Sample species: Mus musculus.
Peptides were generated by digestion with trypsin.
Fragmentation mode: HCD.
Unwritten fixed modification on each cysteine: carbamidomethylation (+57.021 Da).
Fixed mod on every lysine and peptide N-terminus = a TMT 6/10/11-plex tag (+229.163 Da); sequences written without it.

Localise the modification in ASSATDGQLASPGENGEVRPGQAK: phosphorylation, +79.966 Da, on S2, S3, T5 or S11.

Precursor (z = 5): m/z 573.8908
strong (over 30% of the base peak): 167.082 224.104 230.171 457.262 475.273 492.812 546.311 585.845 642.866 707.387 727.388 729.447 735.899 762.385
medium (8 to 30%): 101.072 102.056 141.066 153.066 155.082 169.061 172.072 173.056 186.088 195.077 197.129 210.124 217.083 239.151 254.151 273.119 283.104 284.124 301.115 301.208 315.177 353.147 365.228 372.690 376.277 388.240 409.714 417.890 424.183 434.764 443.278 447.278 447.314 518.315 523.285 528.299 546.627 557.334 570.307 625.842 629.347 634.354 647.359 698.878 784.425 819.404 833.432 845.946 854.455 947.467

The ion evidence from b5 at 647.359, b6 at 762.385 and b8 at 947.467 matches a modified S11 and not a modification on T5. Looking at b3 at 475.273, b4 at 546.311 and b6 at 762.385, the match is with S11, not with S3. Evidence: b3 at 475.273, b4 at 546.311 and b6 at 762.385. Fits S11. Does not fit S2. Assigned site S11: ASSATDGQLAS[Phospho]PGENGEVRPGQAK.

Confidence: almost certain, 99%
Assignments: 101.07 -> imm(Q), 102.06 -> imm(E), 155.08 -> int PG, 172.07 -> int NG, 173.06 -> int DG, 186.09 -> int GQ, 217.08 -> int TD, 230.17 -> whole tag, 284.12 -> int PGE, 301.12 -> int DGQ, 301.21 -> b1, 365.23 -> y5++, 376.28 -> y1, 388.24 -> b2, 434.76 -> y6-NH3++, 443.28 -> y6++, 447.28 -> a3, 447.31 -> y2, 457.26 -> b3-H2O, 475.27 -> b3, 492.81 -> y7++, 518.32 -> a4, 523.29 -> y13+++, 528.30 -> b4-H2O, 546.31 -> b4, 557.33 -> y8++, 585.85 -> y9++, 629.35 -> b5-H2O, 634.35 -> y10-NH3++, 642.87 -> y10++, 647.36 -> b5, 698.88 -> y11-NH3++, 707.39 -> y11++, 727.39 -> y12-NH3++, 729.45 -> y5, 735.90 -> y12++, 762.39 -> b6, 784.43 -> y13++, 819.40 -> b7, 854.46 -> y15-H3PO4++, 947.47 -> b8